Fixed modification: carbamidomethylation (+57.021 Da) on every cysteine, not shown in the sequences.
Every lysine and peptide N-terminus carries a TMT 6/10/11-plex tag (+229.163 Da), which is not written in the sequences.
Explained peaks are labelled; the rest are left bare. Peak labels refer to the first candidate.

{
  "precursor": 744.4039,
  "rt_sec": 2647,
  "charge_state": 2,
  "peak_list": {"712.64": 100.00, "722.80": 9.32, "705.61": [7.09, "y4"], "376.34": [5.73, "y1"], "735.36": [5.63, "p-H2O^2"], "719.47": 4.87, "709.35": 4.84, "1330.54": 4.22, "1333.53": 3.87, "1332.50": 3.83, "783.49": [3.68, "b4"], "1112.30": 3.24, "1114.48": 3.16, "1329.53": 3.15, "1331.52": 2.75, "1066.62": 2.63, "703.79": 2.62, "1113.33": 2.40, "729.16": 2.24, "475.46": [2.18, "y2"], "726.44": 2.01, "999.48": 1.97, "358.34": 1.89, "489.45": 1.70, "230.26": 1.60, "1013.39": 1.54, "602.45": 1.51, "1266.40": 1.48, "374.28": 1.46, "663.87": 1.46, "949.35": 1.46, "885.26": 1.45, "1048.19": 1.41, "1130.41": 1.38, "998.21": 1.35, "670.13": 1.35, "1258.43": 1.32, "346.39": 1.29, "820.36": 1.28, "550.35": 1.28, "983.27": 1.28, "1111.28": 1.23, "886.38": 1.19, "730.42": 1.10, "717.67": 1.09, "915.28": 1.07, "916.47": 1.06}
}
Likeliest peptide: QM(ox)YDMVVK - 0.85
Chemical formula: C60[13C]8H112N12[15N]2O18S2
Precursor mass error: +0.2 ppm
Share of listed intensity explained: 11%
Bond coverage: 3 of 7
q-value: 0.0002
Protein: Inner nuclear membrane protein Man1 (LEMD3, Q9Y2U8)
Organism: Homo sapiens
Neutral mass: 1486.793 Da
Residues the ladder does not order: Q1-D4, M5-V6

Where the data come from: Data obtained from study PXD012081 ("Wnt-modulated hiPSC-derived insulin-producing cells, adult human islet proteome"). Source organism: Homo sapiens. Recorded for this sample: run type: fraction series; material: hiPSC-derived pancreatic endocrine cells and adult pancreatic islets (mixed in TMT pool); extract: basic pH reversed-phase peptide fraction. Proteins were digested with trypsin. Instrument used: Orbitrap Fusion. Fragmentation used: CID. Fragment masses are of low resolution, good to about 0.5 m/z.